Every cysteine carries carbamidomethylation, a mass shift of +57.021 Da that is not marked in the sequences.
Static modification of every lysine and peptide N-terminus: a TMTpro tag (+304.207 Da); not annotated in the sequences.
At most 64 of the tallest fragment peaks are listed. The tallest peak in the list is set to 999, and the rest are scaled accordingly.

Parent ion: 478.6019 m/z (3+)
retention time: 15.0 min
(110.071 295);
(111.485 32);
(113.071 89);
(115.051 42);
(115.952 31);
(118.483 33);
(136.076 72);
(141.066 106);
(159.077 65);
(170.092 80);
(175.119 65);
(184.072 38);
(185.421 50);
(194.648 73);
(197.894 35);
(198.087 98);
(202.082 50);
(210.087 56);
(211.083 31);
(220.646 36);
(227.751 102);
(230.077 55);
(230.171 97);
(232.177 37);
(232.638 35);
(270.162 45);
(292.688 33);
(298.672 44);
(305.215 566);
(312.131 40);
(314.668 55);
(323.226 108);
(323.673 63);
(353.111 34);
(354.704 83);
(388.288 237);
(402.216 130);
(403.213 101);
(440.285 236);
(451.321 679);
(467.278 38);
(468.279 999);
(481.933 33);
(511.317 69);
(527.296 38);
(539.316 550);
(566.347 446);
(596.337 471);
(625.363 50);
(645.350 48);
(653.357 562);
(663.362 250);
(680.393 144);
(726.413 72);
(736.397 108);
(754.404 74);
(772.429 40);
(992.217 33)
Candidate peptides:
1. YAGGTNDK | firm, 99%
Modifications: only the fixed ones; Calculated monoisotopic mass: 1432.7807 Da; Precursor error: +2.2 ppm; Intensity explained: 69%; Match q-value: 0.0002; Protein: Heme-binding protein 1 (HEBP1, Q9NRV9); Observed mass: 1432.784 Da; Order not fixed by the main ion series: none
Fragment matches: 115.051 is int. GG, 136.076 is imm Y, 141.066 is int. GT-H2O, 159.077 is int. GT, 202.082 is int. ND-CO, 230.077 is int. ND, 305.215 is tag ion, 440.285 is a1, 451.321 is y1, 468.279 is b1, 511.317 is a2, 539.316 is b2, 566.347 is y2, 596.337 is b3, 625.363 is a4, 653.357 is b4, 663.362 is y3-NH3, 680.393 is y3, 726.413 is a5, 736.397 is b5-H2O, 754.404 is b5

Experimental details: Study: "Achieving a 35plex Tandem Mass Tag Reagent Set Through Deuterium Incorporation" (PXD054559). This sample is of Homo sapiens origin. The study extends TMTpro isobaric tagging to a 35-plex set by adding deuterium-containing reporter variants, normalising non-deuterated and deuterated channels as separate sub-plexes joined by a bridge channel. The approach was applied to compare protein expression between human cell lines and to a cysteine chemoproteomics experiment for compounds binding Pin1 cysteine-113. Protein digestion was performed with trypsin. Acquired with HCD fragmentation.